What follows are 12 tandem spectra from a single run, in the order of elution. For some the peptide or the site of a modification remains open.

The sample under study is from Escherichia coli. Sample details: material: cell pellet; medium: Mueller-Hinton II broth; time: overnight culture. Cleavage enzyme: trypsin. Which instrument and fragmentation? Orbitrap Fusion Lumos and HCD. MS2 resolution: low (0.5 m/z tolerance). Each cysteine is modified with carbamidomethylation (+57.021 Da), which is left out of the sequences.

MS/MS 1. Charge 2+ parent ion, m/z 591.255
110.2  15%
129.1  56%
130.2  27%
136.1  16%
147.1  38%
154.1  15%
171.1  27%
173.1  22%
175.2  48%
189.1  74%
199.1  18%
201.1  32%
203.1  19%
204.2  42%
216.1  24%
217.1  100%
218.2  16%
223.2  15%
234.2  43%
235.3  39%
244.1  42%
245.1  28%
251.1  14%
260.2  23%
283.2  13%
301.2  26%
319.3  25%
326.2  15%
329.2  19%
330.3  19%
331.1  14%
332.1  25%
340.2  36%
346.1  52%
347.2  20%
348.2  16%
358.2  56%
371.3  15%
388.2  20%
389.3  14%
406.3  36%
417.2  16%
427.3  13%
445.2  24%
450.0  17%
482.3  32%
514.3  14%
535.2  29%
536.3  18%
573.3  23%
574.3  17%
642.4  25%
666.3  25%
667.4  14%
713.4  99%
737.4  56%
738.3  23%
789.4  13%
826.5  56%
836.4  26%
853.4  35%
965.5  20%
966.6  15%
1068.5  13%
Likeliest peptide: SEEVAMESN(deam)GK
Est. probability: 98%
Other contenders: none
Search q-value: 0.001
Species: Escherichia coli
Observed mass: 1180.495 Da
Fragment assignments:
m/z 147.1: y1+
m/z 204.2: y2+
m/z 319.3: y3+
m/z 406.3: y4+
m/z 535.2: y5+
m/z 666.3: y6+
m/z 737.4: y7+
m/z 836.4: y8+
m/z 965.5: y9+
m/z 217.1: b2+
m/z 346.1: b3+
m/z 445.2: b4+
m/z 129.1: y1-H2O+
m/z 301.2: y3-H2O+
m/z 388.2: y4-H2O+
m/z 199.1: b2-H2O+
m/z 427.3: b4-H2O+
m/z 189.1: a2+
m/z 417.2: a4+
m/z 738.3: y7+ M+1
m/z 966.6: y9+ M+1

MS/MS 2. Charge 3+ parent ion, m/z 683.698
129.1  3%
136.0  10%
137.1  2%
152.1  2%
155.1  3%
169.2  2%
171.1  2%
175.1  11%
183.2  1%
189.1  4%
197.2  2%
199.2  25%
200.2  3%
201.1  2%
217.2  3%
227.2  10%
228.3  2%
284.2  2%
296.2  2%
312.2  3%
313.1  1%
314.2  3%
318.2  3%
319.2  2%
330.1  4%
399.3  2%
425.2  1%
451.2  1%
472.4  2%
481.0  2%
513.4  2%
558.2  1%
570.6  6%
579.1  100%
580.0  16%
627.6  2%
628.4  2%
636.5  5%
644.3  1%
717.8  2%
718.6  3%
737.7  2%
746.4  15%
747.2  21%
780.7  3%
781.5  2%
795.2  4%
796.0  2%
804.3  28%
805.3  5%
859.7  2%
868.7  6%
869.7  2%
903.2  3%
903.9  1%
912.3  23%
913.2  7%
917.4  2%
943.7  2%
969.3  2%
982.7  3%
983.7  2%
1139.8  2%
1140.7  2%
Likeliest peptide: LLSEN(deam)GYDPVYGARPLKR
Est. probability: 90%
Other contenders: none
Species: Escherichia coli
Observed mass: 2048.072 Da
Fragment assignments:
m/z 175.1: y1+
m/z 152.1: y2++
m/z 513.4: y4+
m/z 579.1: y10++
m/z 636.5: y11++
m/z 717.8: y12++
m/z 746.4: y13++
m/z 804.3: y14++
m/z 868.7: y15++
m/z 912.3: y16++
m/z 227.2: b2+
m/z 314.2: b3+
m/z 199.2: a2+
m/z 136.0: immonium Y

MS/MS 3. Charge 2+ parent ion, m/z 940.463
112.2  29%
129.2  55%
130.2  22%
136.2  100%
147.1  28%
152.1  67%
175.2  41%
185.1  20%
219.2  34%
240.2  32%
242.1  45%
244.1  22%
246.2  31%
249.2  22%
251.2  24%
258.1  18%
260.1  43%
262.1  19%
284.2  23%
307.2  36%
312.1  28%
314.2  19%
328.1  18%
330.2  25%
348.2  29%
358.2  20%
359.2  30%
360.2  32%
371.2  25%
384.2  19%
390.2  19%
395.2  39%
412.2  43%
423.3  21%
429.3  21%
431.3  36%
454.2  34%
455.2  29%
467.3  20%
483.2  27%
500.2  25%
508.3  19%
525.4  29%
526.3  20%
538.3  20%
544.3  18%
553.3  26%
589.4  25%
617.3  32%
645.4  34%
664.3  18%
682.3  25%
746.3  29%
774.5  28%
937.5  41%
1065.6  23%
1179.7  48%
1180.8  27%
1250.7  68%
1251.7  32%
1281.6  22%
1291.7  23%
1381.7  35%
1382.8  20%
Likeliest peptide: M(ox)AEKIWEEGSDEVLVK with an M+1 precursor
Est. probability: 60%
Other contenders: none
Observed mass: 1878.911 Da (M+1 peak)
Fragment assignments:
m/z 147.1: y1+
m/z 246.2: y2+
m/z 359.2: y3+
m/z 219.2: b2+
m/z 348.2: b3+
m/z 589.4: b5+
m/z 129.2: y1-H2O+
m/z 330.2: b3-H2O+

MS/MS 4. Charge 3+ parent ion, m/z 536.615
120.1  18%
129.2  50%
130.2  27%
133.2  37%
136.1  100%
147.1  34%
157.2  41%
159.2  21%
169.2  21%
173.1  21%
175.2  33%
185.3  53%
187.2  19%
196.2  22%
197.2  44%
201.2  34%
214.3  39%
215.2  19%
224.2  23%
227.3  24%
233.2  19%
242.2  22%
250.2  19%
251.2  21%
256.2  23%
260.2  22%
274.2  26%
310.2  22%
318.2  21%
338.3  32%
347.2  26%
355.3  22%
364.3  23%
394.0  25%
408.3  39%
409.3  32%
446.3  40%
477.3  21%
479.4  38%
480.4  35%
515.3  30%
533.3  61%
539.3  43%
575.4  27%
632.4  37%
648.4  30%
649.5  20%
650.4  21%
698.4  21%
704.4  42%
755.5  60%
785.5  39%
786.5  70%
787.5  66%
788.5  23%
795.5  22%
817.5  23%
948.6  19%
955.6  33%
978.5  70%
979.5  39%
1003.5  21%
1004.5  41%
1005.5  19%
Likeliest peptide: GRVDMTMALGLSDIK with an M+1 precursor
Est. probability: 45%
Other contenders: none
Observed mass: 1606.823 Da (M+1 peak)
Fragment assignments:
m/z 147.1: y1+
m/z 260.2: y2+
m/z 575.4: y5+
m/z 632.4: y6+
m/z 214.3: b2+
m/z 157.2: b3++
m/z 129.2: y1-H2O+
m/z 242.2: y2-H2O+
m/z 196.2: b2-H2O+

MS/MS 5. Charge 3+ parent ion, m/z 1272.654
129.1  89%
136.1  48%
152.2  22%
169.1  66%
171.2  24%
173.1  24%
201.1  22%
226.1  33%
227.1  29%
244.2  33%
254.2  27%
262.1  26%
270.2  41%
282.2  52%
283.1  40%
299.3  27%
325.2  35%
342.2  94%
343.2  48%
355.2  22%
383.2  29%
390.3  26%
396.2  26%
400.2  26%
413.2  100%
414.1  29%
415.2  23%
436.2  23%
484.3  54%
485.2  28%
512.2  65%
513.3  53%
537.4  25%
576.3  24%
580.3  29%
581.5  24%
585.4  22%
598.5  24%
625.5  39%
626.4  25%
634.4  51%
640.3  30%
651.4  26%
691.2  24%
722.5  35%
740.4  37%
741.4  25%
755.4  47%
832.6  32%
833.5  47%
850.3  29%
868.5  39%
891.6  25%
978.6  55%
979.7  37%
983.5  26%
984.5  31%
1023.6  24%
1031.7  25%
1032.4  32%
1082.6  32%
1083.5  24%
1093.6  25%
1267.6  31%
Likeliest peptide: DKPEDAVLDVQGIATVTPAIVQACTQDKQANFKDK with an M+2 precursor
Est. probability: 95%
Other contenders: none
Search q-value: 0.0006
Species: Escherichia coli
Observed mass: 3814.940 Da (M+2 peak)
Fragment assignments:
m/z 262.1: y2+
m/z 390.3: y3+
m/z 537.4: y4+
m/z 651.4: y5+
m/z 722.5: y6+
m/z 978.6: y8+
m/z 1093.6: y9+
m/z 1031.7: y18++
m/z 244.2: b2+
m/z 171.2: b3++
m/z 585.4: b5+
m/z 755.4: b7+
m/z 868.5: b8+
m/z 983.5: b9+
m/z 1082.6: b10+
m/z 1267.6: b12+
m/z 634.4: b12++
m/z 691.2: b13++
m/z 129.1: y1-H2O+
m/z 979.7: y8+ M+1
m/z 1083.5: b10+ M+1

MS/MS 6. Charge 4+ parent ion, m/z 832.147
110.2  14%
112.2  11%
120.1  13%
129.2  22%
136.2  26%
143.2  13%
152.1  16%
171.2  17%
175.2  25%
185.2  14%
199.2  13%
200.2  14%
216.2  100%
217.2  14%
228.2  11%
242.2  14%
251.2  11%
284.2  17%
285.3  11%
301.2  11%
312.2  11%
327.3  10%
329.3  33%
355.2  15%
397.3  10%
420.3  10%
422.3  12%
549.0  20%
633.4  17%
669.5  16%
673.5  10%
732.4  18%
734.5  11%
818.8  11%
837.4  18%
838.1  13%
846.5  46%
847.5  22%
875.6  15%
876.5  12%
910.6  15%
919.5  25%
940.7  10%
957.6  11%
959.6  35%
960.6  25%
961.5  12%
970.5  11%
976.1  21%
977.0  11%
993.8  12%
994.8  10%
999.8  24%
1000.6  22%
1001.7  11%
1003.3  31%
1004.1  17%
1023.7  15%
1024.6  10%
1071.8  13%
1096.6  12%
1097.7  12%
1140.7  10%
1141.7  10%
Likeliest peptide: TNLAGLMDGYFHHEASIEGGQHLNVNVMNR with an M+1 precursor
Est. probability: 90%
Other contenders: none
Species: Escherichia coli
Observed mass: 3324.559 Da (M+1 peak)
Fragment assignments:
m/z 175.2: y1+
m/z 420.3: y3+
m/z 633.4: y5+
m/z 732.4: y6+
m/z 846.5: y7+
m/z 959.6: y8+
m/z 1096.6: y9+
m/z 549.0: y9++
m/z 734.5: y13++
m/z 1003.3: y18++
m/z 1071.8: y19++
m/z 919.5: y24+++
m/z 216.2: b2+
m/z 329.3: b3+
m/z 312.2: b3-NH3+
m/z 301.2: a3+
m/z 673.5: a7+
m/z 110.2: immonium H
m/z 120.1: immonium F
m/z 136.2: immonium Y
m/z 847.5: y7+ M+1
m/z 960.6: y8+ M+1

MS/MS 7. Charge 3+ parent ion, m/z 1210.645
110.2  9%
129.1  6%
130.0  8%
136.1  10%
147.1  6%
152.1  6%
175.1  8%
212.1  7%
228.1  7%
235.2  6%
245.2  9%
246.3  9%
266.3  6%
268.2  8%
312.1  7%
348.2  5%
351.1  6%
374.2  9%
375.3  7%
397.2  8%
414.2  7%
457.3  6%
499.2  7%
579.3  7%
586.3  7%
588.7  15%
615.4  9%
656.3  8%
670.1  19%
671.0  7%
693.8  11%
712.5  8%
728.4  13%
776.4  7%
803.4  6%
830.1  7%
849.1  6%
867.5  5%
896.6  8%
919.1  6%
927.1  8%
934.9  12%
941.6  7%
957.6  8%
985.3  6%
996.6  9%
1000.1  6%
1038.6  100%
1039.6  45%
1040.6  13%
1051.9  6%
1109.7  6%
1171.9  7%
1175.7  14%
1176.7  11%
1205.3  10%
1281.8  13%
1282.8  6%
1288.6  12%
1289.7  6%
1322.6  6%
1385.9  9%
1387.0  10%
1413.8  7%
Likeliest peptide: VAGEALSRPVVSDGLVLIHTSN(deam)GQLQALNEADGAVK
Est. probability: 35%
Other contenders: none
Observed mass: 3628.913 Da
Fragment assignments:
m/z 147.1: y1+
m/z 246.3: y2+
m/z 374.2: y4+
m/z 245.2: y5++
m/z 803.4: y8+
m/z 1413.8: y14+
m/z 228.1: b3+
m/z 1281.8: b13+
m/z 670.1: b14++
m/z 957.6: b19++
m/z 1322.6: b26++
m/z 129.1: y1-H2O+
m/z 110.2: immonium H
m/z 1282.8: b13+ M+1

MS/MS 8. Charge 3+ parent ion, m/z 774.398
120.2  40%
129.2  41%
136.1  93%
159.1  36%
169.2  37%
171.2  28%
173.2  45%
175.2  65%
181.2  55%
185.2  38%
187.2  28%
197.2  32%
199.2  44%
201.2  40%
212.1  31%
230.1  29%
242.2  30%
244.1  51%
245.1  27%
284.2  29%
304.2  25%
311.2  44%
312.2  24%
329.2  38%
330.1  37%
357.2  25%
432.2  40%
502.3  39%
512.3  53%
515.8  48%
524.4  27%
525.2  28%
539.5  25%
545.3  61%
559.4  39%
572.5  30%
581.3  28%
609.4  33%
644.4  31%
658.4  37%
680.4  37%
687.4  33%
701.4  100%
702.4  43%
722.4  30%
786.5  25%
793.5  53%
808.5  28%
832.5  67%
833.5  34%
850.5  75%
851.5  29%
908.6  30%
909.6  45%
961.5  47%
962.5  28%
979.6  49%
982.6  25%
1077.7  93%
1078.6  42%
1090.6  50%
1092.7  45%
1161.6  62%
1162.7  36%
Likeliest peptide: no reliable match
Observed mass: 2320.172 Da

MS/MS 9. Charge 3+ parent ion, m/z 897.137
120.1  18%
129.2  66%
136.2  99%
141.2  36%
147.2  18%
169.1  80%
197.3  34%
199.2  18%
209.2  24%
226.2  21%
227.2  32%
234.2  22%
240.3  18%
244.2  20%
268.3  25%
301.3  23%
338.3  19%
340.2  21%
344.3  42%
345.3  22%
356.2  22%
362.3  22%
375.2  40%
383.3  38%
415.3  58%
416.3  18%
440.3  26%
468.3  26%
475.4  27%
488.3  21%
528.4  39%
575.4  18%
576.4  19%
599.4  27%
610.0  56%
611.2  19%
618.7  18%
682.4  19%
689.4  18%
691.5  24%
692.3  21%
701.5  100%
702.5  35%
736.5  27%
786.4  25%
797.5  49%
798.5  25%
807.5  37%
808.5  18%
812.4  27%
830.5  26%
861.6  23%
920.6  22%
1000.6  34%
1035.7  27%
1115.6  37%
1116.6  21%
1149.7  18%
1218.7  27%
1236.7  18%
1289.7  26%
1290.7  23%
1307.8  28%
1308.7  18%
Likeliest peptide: (+26)-LGFAIAHALDNSAPAVDGIEPELQSK
Est. probability: 85%
Other contenders: none
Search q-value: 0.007
Species: Escherichia coli
Observed mass: 2688.389 Da
Fragment assignments:
m/z 147.2: y1+
m/z 234.2: y2+
m/z 362.3: y3+
m/z 475.4: y4+
m/z 701.5: y6+
m/z 830.5: y7+
m/z 1000.6: y9+
m/z 1115.6: y10+
m/z 197.3: b2+
m/z 344.3: b3+
m/z 415.3: b4+
m/z 528.4: b5+
m/z 599.4: b6+
m/z 736.5: b7+
m/z 807.5: b8+
m/z 920.6: b9+
m/z 1035.7: b10+
m/z 1149.7: b11+
m/z 575.4: b11++
m/z 1236.7: b12+
m/z 1307.8: b13+
m/z 129.2: y1-H2O+
m/z 812.4: y7-H2O+
m/z 1218.7: b12-H2O+
m/z 1289.7: b13-H2O+
m/z 169.1: a2+
m/z 120.1: immonium F
m/z 416.3: b4+ M+1
m/z 702.5: y6+ M+1
m/z 808.5: b8+ M+1
m/z 1116.6: y10+ M+1
m/z 1290.7: b13-H2O+ M+1
m/z 1308.7: b13+ M+1

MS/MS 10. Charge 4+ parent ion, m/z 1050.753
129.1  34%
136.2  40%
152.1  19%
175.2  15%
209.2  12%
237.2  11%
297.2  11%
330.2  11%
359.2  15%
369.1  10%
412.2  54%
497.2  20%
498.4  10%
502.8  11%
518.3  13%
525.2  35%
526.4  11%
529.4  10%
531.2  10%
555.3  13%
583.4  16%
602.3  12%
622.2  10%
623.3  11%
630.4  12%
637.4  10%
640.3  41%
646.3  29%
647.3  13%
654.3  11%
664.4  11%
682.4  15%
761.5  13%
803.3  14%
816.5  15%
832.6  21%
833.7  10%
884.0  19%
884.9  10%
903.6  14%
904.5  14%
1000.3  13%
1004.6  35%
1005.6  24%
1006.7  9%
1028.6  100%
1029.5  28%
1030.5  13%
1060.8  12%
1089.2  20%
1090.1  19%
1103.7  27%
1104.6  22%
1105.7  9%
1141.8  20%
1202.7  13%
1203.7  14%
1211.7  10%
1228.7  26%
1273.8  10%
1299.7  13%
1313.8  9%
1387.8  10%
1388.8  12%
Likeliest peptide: CDKPVVMVGAMRPSTSMSADGPFNLYN(deam)AVVTAADKASANR
Est. probability: 40%
Other contenders: CDKPVVMVGAMRPSTSMSADGPFN(deam)LYNAVVTAADKASANR (30%); CDKPVVMVGAMRPSTSMSADGPFNLYNAVVTAADKASANR with an M+1 precursor (10%)
Observed mass: 4198.983 Da
Fragment assignments, taking the likeliest candidate:
m/z 175.2: y1+
m/z 518.3: y5+
m/z 646.3: y6+
m/z 761.5: y7+
m/z 832.6: y8+
m/z 903.6: y9+
m/z 1004.6: y10+
m/z 1103.7: y11+
m/z 1202.7: y12+
m/z 1273.8: y13+
m/z 637.4: y13++
m/z 1388.8: y14+
m/z 529.4: b10++
m/z 1211.7: b23++
m/z 884.0: b25+++
m/z 1000.3: b28+++
m/z 583.4: b5-NH3+
m/z 682.4: b6-NH3+
m/z 136.2: immonium Y
m/z 647.3: y6+ M+1
m/z 833.7: y8+ M+1
m/z 1005.6: y10+ M+1
m/z 1104.6: y11+ M+1

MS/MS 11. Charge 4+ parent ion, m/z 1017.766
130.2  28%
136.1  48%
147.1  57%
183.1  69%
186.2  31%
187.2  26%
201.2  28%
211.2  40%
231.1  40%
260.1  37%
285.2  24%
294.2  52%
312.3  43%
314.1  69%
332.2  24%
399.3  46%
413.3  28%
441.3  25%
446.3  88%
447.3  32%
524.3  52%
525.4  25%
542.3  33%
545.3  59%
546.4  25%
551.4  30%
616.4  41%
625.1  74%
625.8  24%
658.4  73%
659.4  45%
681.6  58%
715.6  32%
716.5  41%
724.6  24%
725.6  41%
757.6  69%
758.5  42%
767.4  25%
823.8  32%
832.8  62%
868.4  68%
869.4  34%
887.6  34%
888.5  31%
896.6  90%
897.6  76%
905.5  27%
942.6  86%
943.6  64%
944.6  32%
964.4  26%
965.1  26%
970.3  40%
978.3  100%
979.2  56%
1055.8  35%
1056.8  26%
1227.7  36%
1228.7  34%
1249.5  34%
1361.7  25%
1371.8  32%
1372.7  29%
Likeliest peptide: ISEETHHALTELSTN(deam)AGYPITETLSGSGDLGQVLVDAIK
Est. probability: 60%
Other contenders: ISEETHHALTELSTNAGYPITETLSGSGDLGQVLVDAIK with an M+1 precursor (30%)
Species: Escherichia coli
Observed mass: 4067.035 Da
Fragment assignments, taking the likeliest candidate:
m/z 147.1: y1+
m/z 260.1: y2+
m/z 446.3: y4+
m/z 545.3: y5+
m/z 658.4: y6+
m/z 757.6: y7+
m/z 942.6: y9+
m/z 1227.7: y12+
m/z 1371.8: y14+
m/z 201.2: b2+
m/z 905.5: b8+
m/z 625.1: b11++
m/z 1361.7: b12+
m/z 681.6: b12++
m/z 868.4: b16++
m/z 1249.5: b23++
m/z 130.2: y1-NH3+
m/z 183.1: b2-H2O+
m/z 441.3: b4-H2O+
m/z 136.1: immonium Y
m/z 447.3: y4+ M+1
m/z 546.4: y5+ M+1
m/z 758.5: y7+ M+1
m/z 943.6: y9+ M+1
m/z 1228.7: y12+ M+1
m/z 1372.7: y14+ M+1

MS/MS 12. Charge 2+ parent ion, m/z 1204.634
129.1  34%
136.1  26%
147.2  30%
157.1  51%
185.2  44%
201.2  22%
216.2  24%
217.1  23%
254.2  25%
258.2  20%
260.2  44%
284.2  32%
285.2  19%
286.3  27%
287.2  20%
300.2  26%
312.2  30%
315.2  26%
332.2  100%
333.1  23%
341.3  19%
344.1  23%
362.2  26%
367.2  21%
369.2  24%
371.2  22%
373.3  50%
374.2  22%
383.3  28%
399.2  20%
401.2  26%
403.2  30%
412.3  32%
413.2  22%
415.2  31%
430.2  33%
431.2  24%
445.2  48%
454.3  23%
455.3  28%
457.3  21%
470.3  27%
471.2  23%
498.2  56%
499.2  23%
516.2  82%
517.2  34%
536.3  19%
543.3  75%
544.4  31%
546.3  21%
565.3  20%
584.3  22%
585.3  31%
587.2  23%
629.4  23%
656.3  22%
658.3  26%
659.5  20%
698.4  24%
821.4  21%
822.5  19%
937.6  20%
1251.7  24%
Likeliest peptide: AITDDIASLSAVSQVDYDGIILK with an M+1 precursor
Est. probability: 60%
Other contenders: AITDDIASLSAVSQ(deam)VDYDGIILK (15%)
Observed mass: 2407.253 Da (M+1 peak)
Fragment assignments, taking the likeliest candidate:
m/z 147.2: y1+
m/z 260.2: y2+
m/z 373.3: y3+
m/z 543.3: y5+
m/z 658.3: y6+
m/z 821.4: y7+
m/z 185.2: b2+
m/z 286.3: b3+
m/z 401.2: b4+
m/z 516.2: b5+
m/z 629.4: b6+
m/z 129.1: y1-H2O+
m/z 383.3: b4-H2O+
m/z 498.2: b5-H2O+
m/z 157.1: a2+
m/z 258.2: a3+
m/z 136.1: immonium Y
m/z 499.2: b5-H2O+ M+1
m/z 517.2: b5+ M+1
m/z 544.4: y5+ M+1